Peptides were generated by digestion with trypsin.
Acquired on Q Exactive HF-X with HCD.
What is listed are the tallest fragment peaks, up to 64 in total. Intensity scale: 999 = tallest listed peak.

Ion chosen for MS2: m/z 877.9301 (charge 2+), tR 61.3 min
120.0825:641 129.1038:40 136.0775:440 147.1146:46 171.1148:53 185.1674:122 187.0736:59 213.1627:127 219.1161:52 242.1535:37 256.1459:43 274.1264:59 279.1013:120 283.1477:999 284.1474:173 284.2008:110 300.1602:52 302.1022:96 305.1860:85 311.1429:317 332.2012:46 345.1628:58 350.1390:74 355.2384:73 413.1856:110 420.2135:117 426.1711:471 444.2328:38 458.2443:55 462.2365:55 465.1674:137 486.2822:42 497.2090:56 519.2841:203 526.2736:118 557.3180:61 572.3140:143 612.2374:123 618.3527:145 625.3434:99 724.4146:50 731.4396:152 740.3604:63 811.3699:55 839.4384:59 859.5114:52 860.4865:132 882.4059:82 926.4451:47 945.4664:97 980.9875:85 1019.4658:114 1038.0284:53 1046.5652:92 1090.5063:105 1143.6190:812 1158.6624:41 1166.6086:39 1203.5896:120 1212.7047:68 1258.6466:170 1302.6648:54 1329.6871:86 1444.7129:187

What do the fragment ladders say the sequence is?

Precursor record: m/z 877.9301 | charge 2+ | neutral mass 1753.846 Da.

Starting from water plus a proton (19.018), the y series reads from the C-terminus:
y1 147.1146: +128.0968 = K
y3 305.1860: +158.0714 = maybe A + S, or G + T; order not shown
y4 420.2135: +115.0275 = D
y5 519.2841: +99.0706 = V
y6 618.3527: +99.0686 = V
y7 731.4396: +113.0869 = L/I
y8 860.4865: +129.0469 = E
y9 1046.5652: +186.0787 = W
y10 1143.6190: +97.0538 = P
y11 1258.6466: +115.0276 = D
y12 1329.6871: +71.0405 = A
y13 1444.7129: +115.0258 = D
Difference between MH+ and the last y ion: 310.14 = maybe F + Y; order not shown

b ions: N-terminus first, starting mass one proton (1.007):
b2 311.1429: +310.1356 = maybe F + Y; order not shown
b3 426.1711: +115.0282 = D
b4 497.2090: +71.0379 = A
b5 612.2374: +115.0284 = D

Together the steps give <310.1356>DADPWELVVD<158.0714>K, with each open stretch written as its mass. Any L could be I.

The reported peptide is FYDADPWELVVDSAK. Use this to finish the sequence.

310.1356 Da is FY, whose residues add up to 310.132.
158.0714 Da is SA, whose residues add up to 158.069.
Calculated mass 1753.820 Da; observed 1753.846 Da.

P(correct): 99%
Labelled peaks: a2 283.1477; y10 1143.6190; F immonium 120.0825; b3 426.1711; Y immonium 136.0775; b2 311.1429; y5 519.2841; y13 1444.7129; y11 1258.6466; y7 731.4396; y6 618.3527; y10(2+) 572.3140; int YDAD 465.1674; y8 860.4865; b5 612.2374; int YD 279.1013; int PWEL 526.2736; y4 420.2135; int PWE 413.1856; int PWELV 625.3434; int DAD 302.1022; y9 1046.5652; y12 1329.6871; y3 305.1860; int YDA 350.1390; int DA 187.0736; b4 497.2090; int PWELVV 724.4146; y1 147.1146; y1-H2O 129.1038
Probably mixed in: IVAAMALAGSENSLVLAHAAYDETGR, charge 3, m/z 877.46; its peaks: b2 213.1627; b3 284.2008; b4 355.2384; y4 462.2365; b5 486.2822; b6 557.3180; y7 811.3699; y8 882.4059; y9 1019.4658; y10 1090.5063; y11 1203.5896; y12 1302.6648